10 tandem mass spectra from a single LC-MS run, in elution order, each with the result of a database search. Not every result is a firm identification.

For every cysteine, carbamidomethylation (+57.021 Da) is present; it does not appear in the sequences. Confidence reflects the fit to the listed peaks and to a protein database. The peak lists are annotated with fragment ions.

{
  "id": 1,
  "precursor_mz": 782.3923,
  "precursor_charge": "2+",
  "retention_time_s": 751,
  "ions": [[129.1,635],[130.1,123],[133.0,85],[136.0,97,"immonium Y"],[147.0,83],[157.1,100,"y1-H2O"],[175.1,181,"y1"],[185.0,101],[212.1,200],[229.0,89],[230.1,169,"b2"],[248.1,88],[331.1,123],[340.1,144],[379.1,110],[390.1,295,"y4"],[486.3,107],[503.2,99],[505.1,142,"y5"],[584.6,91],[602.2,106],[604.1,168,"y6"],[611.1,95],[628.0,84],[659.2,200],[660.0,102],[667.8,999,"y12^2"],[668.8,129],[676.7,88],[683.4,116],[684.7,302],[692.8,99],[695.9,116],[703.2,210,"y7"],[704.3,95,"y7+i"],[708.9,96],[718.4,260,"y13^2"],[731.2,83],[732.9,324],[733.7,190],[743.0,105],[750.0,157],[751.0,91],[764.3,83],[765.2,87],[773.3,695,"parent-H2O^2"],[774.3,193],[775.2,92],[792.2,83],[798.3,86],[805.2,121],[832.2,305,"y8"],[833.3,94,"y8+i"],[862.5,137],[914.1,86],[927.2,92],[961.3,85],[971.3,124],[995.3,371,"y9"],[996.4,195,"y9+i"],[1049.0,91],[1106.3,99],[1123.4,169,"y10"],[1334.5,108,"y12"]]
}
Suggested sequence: KTPNQYEVVDASGR
Probability: 99%

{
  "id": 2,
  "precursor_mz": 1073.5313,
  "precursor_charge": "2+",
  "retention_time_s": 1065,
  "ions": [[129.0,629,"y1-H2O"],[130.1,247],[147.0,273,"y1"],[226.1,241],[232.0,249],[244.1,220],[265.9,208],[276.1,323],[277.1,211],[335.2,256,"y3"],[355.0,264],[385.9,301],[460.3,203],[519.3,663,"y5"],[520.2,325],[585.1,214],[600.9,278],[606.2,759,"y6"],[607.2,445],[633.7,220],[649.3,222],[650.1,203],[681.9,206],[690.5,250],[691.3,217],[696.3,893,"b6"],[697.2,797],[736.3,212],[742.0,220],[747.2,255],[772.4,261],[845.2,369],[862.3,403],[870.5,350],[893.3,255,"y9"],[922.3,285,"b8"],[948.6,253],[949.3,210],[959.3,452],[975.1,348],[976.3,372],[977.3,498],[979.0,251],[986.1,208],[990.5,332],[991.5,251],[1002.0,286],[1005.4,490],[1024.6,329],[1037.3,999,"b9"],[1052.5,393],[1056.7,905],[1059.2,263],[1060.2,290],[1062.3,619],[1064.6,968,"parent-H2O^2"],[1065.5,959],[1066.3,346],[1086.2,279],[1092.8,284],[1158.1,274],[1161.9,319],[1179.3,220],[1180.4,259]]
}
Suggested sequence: IRVEVVPEDTDATDSPSTSK
Probability: 90%

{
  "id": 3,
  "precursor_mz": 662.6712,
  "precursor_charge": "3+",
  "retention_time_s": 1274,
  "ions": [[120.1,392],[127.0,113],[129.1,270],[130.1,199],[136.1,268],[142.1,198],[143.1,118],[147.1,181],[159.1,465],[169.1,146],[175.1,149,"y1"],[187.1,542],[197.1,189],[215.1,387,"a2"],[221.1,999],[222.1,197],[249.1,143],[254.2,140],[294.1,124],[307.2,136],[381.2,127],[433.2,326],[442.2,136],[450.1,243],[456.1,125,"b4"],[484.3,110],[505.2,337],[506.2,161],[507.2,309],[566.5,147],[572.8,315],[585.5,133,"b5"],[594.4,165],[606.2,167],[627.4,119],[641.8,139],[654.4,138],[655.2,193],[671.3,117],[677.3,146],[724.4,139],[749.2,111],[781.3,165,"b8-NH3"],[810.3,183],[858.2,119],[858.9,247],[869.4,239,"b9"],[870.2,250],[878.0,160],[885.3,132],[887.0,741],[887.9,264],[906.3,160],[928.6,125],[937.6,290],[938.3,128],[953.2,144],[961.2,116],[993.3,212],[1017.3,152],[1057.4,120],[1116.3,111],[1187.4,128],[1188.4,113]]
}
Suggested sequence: QNNVEAAAAAAATTQSVVNR
Probability: 45%
Other possibilities: EGTGKISFNDFLAVMTQK - 30%

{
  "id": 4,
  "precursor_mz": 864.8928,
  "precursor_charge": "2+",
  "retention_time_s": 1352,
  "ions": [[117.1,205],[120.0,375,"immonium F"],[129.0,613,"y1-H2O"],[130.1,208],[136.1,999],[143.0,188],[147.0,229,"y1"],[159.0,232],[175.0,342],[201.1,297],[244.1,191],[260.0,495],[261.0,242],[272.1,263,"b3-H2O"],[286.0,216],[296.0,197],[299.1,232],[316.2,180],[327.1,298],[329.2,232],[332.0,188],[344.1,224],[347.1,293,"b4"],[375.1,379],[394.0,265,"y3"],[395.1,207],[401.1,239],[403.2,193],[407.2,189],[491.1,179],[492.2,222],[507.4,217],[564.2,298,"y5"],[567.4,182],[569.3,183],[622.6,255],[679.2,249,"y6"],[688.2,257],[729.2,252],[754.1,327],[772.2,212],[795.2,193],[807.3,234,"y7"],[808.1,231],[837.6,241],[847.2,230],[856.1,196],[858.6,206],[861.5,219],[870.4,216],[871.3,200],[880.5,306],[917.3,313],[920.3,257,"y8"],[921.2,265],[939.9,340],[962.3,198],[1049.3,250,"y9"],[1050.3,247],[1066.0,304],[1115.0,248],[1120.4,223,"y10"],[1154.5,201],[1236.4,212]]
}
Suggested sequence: STTGFDAELQDGLSCK
Probability: 99%

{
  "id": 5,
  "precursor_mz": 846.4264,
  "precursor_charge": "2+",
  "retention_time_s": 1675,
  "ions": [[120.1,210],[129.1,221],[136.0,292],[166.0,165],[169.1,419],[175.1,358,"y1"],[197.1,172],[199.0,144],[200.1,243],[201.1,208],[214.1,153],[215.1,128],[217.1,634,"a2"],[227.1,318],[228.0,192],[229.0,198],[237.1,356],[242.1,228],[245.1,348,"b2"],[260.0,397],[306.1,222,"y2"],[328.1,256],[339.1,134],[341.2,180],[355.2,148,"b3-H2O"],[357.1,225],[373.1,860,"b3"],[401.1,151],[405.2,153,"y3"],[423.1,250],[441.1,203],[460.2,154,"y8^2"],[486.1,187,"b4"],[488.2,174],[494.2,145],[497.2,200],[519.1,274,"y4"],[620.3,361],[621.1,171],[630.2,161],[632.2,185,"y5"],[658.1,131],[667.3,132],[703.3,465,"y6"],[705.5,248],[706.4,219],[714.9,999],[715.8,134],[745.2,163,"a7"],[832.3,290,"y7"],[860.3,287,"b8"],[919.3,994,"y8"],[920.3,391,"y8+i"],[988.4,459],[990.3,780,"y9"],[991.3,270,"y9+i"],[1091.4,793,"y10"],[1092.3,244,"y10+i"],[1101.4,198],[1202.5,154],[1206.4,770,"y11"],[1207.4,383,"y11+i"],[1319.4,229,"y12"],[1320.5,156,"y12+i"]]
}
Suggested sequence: IMQLDTASEALNVMR
Probability: 99%

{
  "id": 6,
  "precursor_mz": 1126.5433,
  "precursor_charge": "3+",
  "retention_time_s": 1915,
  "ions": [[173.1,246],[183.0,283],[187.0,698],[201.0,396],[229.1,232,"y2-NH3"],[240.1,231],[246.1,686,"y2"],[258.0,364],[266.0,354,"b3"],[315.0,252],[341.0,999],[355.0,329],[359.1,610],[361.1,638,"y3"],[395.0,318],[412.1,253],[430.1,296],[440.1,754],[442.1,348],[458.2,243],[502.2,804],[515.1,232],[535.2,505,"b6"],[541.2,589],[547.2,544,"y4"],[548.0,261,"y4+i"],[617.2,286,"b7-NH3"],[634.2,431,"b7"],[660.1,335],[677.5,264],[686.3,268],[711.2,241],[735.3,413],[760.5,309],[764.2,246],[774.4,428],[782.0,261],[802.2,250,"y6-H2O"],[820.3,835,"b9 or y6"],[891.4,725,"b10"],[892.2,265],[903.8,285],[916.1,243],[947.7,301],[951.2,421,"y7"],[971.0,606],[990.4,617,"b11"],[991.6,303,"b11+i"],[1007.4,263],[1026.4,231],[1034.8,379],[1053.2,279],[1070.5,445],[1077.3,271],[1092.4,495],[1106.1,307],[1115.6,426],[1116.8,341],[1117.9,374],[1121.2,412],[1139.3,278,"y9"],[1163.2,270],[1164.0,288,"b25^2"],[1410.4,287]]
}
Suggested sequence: GHALGVVSVAVSSDGQTIASSSLDSTMCLWDAR
Probability: 90%

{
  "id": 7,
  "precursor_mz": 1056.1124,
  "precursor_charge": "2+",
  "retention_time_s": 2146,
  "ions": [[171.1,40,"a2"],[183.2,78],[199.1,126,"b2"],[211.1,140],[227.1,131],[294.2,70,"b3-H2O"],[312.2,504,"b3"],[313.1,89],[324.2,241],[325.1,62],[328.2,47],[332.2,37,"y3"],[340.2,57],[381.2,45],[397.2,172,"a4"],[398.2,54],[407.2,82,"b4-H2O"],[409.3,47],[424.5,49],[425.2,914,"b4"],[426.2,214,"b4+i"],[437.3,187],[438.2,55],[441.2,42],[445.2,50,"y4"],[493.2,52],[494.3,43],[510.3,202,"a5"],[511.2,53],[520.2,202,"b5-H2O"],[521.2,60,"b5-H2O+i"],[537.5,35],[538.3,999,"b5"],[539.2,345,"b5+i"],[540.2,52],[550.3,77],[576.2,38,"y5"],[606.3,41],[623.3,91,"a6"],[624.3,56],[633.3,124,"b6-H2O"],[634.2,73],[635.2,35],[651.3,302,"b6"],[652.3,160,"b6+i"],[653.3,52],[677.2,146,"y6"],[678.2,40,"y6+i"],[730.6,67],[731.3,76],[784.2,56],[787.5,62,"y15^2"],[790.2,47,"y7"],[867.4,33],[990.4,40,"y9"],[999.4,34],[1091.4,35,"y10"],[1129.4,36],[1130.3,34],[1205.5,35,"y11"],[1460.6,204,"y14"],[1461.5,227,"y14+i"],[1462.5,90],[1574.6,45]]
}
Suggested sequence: TPIIIIPSANTSLITMLNAK
Probability: 99%

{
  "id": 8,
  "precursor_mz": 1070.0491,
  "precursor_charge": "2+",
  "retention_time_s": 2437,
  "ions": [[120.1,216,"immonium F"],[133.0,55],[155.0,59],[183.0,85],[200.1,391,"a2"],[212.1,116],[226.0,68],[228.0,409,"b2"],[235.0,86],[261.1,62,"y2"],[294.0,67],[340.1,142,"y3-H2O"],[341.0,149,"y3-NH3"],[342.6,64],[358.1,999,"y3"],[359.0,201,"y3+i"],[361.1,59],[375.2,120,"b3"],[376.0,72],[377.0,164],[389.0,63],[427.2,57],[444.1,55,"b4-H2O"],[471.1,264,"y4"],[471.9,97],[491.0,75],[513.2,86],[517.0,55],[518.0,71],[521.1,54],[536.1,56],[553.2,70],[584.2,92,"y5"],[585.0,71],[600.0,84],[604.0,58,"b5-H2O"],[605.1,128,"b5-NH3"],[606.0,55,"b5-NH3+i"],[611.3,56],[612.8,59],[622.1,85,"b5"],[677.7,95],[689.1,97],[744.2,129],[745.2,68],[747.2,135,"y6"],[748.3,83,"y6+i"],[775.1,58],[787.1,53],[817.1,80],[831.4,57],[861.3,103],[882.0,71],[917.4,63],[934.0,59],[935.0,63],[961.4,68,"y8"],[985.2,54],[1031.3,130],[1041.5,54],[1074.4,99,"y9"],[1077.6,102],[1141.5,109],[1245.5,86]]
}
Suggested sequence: NIFSCWSGLIDVYLLPNK
Probability: 99%

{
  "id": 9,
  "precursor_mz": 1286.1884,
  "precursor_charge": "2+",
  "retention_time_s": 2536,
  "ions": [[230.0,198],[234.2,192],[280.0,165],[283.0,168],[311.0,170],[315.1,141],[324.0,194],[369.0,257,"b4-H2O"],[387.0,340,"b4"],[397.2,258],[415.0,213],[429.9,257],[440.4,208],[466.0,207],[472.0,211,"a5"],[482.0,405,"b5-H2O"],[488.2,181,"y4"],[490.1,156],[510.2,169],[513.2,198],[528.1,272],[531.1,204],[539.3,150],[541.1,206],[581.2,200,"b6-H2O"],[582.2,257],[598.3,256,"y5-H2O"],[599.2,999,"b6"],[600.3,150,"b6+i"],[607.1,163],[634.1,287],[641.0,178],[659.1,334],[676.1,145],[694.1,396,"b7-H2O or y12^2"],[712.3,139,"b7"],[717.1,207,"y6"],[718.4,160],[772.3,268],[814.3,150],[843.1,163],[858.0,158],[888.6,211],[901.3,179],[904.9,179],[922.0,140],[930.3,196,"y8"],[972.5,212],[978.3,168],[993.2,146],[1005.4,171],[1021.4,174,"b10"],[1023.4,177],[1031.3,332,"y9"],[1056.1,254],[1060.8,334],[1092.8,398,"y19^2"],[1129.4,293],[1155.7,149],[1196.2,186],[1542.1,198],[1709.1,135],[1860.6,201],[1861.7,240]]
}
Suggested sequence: DSPSLVLPIVYDIQTNVTQLAER
Probability: 90%

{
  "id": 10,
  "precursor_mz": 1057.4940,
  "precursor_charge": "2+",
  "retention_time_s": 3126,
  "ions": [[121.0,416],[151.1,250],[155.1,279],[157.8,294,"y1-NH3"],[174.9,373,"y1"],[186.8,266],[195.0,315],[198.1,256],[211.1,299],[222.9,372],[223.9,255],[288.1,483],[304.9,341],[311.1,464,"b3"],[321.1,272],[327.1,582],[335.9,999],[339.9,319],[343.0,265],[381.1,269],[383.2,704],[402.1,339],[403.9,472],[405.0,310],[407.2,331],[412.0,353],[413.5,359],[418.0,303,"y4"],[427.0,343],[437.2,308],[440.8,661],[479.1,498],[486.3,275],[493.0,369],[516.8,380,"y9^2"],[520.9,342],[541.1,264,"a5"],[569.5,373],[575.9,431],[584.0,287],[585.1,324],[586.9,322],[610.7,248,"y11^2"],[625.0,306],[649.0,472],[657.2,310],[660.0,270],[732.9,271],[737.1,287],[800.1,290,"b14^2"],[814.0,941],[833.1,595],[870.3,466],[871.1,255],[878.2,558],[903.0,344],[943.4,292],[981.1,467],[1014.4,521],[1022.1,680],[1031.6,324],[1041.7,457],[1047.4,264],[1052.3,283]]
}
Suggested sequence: GRPEEIDPSTCEIDPVSGR
Probability: 90%

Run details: Species listed for the study: Drosophila melanogaster and Homo sapiens. The sample: strain: S2. Proteolysis was carried out with trypsin. MS instrument: Orbitrap Fusion. The fragment scans are low resolution (about ±0.5 m/z).